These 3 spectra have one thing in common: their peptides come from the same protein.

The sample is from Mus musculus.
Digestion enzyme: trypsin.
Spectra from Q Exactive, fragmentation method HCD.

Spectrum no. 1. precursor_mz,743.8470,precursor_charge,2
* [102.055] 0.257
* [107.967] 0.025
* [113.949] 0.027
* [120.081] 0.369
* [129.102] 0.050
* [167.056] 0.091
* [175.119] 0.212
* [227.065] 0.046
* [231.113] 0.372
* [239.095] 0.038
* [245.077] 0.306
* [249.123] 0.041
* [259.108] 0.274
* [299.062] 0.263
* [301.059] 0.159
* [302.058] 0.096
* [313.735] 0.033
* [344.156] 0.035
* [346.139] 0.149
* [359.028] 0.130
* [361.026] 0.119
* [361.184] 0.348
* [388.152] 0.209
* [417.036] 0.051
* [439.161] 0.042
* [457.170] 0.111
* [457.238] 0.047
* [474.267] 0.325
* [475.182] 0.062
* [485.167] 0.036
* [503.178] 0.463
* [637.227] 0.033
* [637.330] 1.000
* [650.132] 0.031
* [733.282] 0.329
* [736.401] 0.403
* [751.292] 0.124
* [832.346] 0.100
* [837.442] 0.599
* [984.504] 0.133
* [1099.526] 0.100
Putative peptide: [Gln->pyro-Glu]-QFEDFTVYLGER (very high)
Fragment annotation:
* [102.055] 0.257 (immonium E)
* [107.967] 0.025 (?)
* [113.949] 0.027 (?)
* [120.081] 0.369 (immonium F)
* [129.102] 0.050 (?)
* [167.056] 0.091 (?)
* [175.119] 0.212 (y1+)
* [227.065] 0.046 (ED-H2O internal)
* [231.113] 0.372 (a2+)
* [239.095] 0.038 (?)
* [245.077] 0.306 (ED internal)
* [249.123] 0.041 (FT internal)
* [259.108] 0.274 (b2+)
* [299.062] 0.263 (?)
* [301.059] 0.159 (?)
* [302.058] 0.096 (?)
* [313.735] 0.033 (?)
* [344.156] 0.035 (y3-NH3+)
* [346.139] 0.149 (?)
* [359.028] 0.130 (?)
* [361.026] 0.119 (?)
* [361.184] 0.348 (y3+)
* [388.152] 0.209 (b3+)
* [417.036] 0.051 (?)
* [439.161] 0.042 (?)
* [457.170] 0.111 (?)
* [457.238] 0.047 (y4-NH3+)
* [474.267] 0.325 (y4+)
* [475.182] 0.062 (a4+)
* [485.167] 0.036 (b4-H2O+)
* [503.178] 0.463 (b4+)
* [637.227] 0.033 (?)
* [637.330] 1.000 (y5+)
* [650.132] 0.031 (?)
* [733.282] 0.329 (b6-H2O+)
* [736.401] 0.403 (y6+)
* [751.292] 0.124 (b6+)
* [832.346] 0.100 (b7-H2O+)
* [837.442] 0.599 (y7+)
* [984.504] 0.133 (y8+)
* [1099.526] 0.100 (?)

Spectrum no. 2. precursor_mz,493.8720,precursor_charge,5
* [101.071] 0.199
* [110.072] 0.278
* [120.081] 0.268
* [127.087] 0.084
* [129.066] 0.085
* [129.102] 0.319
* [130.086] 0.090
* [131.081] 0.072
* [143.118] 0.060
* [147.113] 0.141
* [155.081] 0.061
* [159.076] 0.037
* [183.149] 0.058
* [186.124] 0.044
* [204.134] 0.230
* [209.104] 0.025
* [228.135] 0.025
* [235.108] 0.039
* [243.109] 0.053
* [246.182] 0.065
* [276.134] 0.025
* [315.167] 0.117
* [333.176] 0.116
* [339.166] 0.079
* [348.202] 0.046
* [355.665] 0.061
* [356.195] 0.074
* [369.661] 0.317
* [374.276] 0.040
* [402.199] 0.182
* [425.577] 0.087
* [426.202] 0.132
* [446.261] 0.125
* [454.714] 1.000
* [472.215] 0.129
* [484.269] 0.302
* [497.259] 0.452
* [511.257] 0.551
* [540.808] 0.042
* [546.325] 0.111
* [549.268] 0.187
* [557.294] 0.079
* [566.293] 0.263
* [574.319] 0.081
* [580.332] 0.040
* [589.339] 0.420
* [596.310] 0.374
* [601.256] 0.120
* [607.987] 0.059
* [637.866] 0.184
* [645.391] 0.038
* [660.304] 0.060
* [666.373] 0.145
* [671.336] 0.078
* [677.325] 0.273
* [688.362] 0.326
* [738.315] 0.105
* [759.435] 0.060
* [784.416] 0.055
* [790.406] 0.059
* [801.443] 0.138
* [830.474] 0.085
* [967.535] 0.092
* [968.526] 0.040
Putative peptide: RAEDEHLGILGPPIHANVGDKVK (very high)
Fragment annotation:
* [101.071] 0.199 (?)
* [110.072] 0.278 (immonium H)
* [120.081] 0.268 (?)
* [127.087] 0.084 (GP-CO internal)
* [129.066] 0.085 (?)
* [129.102] 0.319 (y1-H2O+)
* [130.086] 0.090 (y1-NH3+)
* [131.081] 0.072 (?)
* [143.118] 0.060 (?)
* [147.113] 0.141 (y1+)
* [155.081] 0.061 (GP internal)
* [159.076] 0.037 (?)
* [183.149] 0.058 (?)
* [186.124] 0.044 (?)
* [204.134] 0.230 (?)
* [209.104] 0.025 (HA internal)
* [228.135] 0.025 (?)
* [235.108] 0.039 (?)
* [243.109] 0.053 (?)
* [246.182] 0.065 (y2+)
* [276.134] 0.025 (?)
* [315.167] 0.117 (?)
* [333.176] 0.116 (?)
* [339.166] 0.079 (?)
* [348.202] 0.046 (PIH internal)
* [355.665] 0.061 (?)
* [356.195] 0.074 (?)
* [369.661] 0.317 (b6++)
* [374.276] 0.040 (y3+)
* [402.199] 0.182 (?)
* [425.577] 0.087 (y12+++)
* [426.202] 0.132 (b7++)
* [446.261] 0.125 (?)
* [454.714] 1.000 (b8++)
* [472.215] 0.129 (b4+)
* [484.269] 0.302 (y9++)
* [497.259] 0.452 (?)
* [511.257] 0.551 (b9++)
* [540.808] 0.042 (y10++)
* [546.325] 0.111 (y5+)
* [549.268] 0.187 (?)
* [557.294] 0.079 (?)
* [566.293] 0.263 (?)
* [574.319] 0.081 (?)
* [580.332] 0.040 (y11-H2O++)
* [589.339] 0.420 (y11++)
* [596.310] 0.374 (b11++)
* [601.256] 0.120 (b5+)
* [607.987] 0.059 (?)
* [637.866] 0.184 (y12++)
* [645.391] 0.038 (y6+)
* [660.304] 0.060 (?)
* [666.373] 0.145 (y13++)
* [671.336] 0.078 (?)
* [677.325] 0.273 (?)
* [688.362] 0.326 (?)
* [738.315] 0.105 (b6+)
* [759.435] 0.060 (y7+)
* [784.416] 0.055 (?)
* [790.406] 0.059 (?)
* [801.443] 0.138 (?)
* [830.474] 0.085 (y8+)
* [967.535] 0.092 (y9+)
* [968.526] 0.040 (?)
Likely interfering peptide: KGTDFQLNQLEGK (3+), giving 186.124 [b2+], 204.134 [y2+], 333.176 [y3+], 402.199 [b4+], 446.261 [y4+], 549.268 [b5+], 574.319 [y5+], 677.325 [b6+], 688.362 [y6+], 790.406 [b7+], 801.443 [y7+]

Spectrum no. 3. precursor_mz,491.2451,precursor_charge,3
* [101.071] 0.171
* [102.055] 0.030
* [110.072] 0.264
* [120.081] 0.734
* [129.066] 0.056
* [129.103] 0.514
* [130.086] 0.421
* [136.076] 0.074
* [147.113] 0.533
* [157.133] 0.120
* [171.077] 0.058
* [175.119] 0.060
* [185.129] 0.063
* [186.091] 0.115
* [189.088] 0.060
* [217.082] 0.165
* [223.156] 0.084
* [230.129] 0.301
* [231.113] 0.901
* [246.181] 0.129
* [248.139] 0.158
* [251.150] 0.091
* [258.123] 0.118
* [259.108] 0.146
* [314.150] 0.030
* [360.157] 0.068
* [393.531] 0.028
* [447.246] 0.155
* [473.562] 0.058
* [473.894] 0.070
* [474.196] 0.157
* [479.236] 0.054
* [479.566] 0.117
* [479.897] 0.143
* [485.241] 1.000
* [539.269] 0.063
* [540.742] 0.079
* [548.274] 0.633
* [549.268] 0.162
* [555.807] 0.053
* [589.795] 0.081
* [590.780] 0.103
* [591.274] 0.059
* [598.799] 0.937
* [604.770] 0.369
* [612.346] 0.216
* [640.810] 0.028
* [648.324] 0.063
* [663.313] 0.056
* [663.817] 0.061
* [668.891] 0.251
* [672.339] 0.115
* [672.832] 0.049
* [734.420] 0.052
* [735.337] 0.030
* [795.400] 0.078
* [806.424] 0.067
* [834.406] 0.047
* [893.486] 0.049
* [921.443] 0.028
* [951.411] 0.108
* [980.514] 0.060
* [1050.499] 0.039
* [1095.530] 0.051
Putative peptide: QFTDSSFREQVK (very high)
Fragment annotation:
* [101.071] 0.171 (a1+)
* [102.055] 0.030 (immonium E)
* [110.072] 0.264 (?)
* [120.081] 0.734 (immonium F)
* [129.066] 0.056 (?)
* [129.103] 0.514 (y1-H2O+)
* [130.086] 0.421 (y1-NH3+)
* [136.076] 0.074 (?)
* [147.113] 0.533 (y1+)
* [157.133] 0.120 (?)
* [171.077] 0.058 (?)
* [175.119] 0.060 (?)
* [185.129] 0.063 (?)
* [186.091] 0.115 (?)
* [189.088] 0.060 (TD-CO internal)
* [217.082] 0.165 (TD internal)
* [223.156] 0.084 (?)
* [230.129] 0.301 (?)
* [231.113] 0.901 (?)
* [246.181] 0.129 (y2+)
* [248.139] 0.158 (a2+)
* [251.150] 0.091 (?)
* [258.123] 0.118 (b2-H2O+)
* [259.108] 0.146 (b2-NH3+)
* [314.150] 0.030 (?)
* [360.157] 0.068 (b3-NH3+)
* [393.531] 0.028 (?)
* [447.246] 0.155 (y7++)
* [473.562] 0.058 (?)
* [473.894] 0.070 (?)
* [474.196] 0.157 (b4-H2O+)
* [479.236] 0.054 (?)
* [479.566] 0.117 (?)
* [479.897] 0.143 (?)
* [485.241] 1.000 (prec-H2O+++)
* [539.269] 0.063 (y9-H2O++)
* [540.742] 0.079 (b9-H2O++)
* [548.274] 0.633 (y9++)
* [549.268] 0.162 (?)
* [555.807] 0.053 (?)
* [589.795] 0.081 (y10-H2O++)
* [590.780] 0.103 (?)
* [591.274] 0.059 (?)
* [598.799] 0.937 (y10++)
* [604.770] 0.369 (b10-H2O++)
* [612.346] 0.216 (?)
* [640.810] 0.028 (?)
* [648.324] 0.063 (?)
* [663.313] 0.056 (b11++)
* [663.817] 0.061 (y11-NH3++)
* [668.891] 0.251 (?)
* [672.339] 0.115 (y11++)
* [672.832] 0.049 (?)
* [734.420] 0.052 (?)
* [735.337] 0.030 (?)
* [795.400] 0.078 (?)
* [806.424] 0.067 (?)
* [834.406] 0.047 (?)
* [893.486] 0.049 (y7+)
* [921.443] 0.028 (?)
* [951.411] 0.108 (?)
* [980.514] 0.060 (y8+)
* [1050.499] 0.039 (?)
* [1095.530] 0.051 (y9+)

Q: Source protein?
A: Ceruloplasmin (Cp, Q61147).

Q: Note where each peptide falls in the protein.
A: QFEDFTVYLGER (716-727), QFTDSSFREQVK (781-792), RAEDEHLGILGPPIHANVGDKVK (794-816).

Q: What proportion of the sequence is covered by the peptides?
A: Residue count: 47 covered of 1061 total (4%).